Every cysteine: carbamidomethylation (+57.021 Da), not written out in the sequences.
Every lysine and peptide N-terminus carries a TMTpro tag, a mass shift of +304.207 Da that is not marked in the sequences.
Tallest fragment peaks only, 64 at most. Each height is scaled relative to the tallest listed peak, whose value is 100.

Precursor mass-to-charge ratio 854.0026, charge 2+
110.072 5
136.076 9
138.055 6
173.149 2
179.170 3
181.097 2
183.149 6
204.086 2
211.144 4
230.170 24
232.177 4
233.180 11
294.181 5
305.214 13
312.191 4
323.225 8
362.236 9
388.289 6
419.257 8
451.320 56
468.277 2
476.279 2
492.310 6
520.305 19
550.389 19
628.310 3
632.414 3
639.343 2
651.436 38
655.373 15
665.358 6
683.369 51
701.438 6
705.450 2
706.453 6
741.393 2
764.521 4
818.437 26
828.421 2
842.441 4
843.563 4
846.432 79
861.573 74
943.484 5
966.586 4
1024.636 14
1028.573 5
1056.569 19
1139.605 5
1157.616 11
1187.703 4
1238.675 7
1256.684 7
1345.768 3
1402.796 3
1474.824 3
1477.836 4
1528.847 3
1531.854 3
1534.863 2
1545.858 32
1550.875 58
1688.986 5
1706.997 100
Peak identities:
| m/z | ion |
|---|---|
| 136.076 | imm. Y |
| 183.149 | PI-28 internal |
| 211.144 | PI internal |
| 294.181 | PIT-18 internal |
| 305.214 | intact tag |
| 312.191 | PIT internal |
| 362.236 | b1 |
| 419.257 | b2 |
| 451.320 | y1 |
| 492.310 | a3 |
| 520.305 | b3 |
| 550.389 | y2 |
| 651.436 | y3 |
| 655.373 | a4 |
| 665.358 | b4-18 |
| 683.369 | b4 |
| 764.521 | y4 |
| 818.437 | a5 |
| 828.421 | b5-18 |
| 843.563 | y5-18 |
| 846.432 | b5 |
| 861.573 | y5 |
| 943.484 | b6 |
| 1024.636 | y6 |
| 1028.573 | a7 |
| 1056.569 | b7 |
| 1139.605 | b8-18 |
| 1157.616 | b8 |
| 1187.703 | y7 |
| 1238.675 | b9-18 |
| 1256.684 | b9 |
| 1345.768 | y9 |
| 1706.997 | precursor |
Likeliest peptide: GGTYYPITVK [very high]
PTMs: only the fixed ones
Chemical formula: C68[13C]14H129N13[15N]4O21
Theoretical neutral mass: 1705.9900 Da
Bonds covered: 9 of 9
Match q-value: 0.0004
Species: Python bivittatus
Precursor neutral mass: 1705.991 Da

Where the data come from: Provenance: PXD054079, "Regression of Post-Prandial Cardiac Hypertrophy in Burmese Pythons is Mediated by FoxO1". Organism of origin: Python bivittatus. Conditions of this sample: material: heart ventricle tissue; mixed: pooled feeding timepoints (TMT multiplex). Proteins were digested with trypsin. Which instrument? Q Exactive HF-X. These are deconvoluted peaks, so an ion of higher charge, the precursor included, can appear at its 1+ m/z.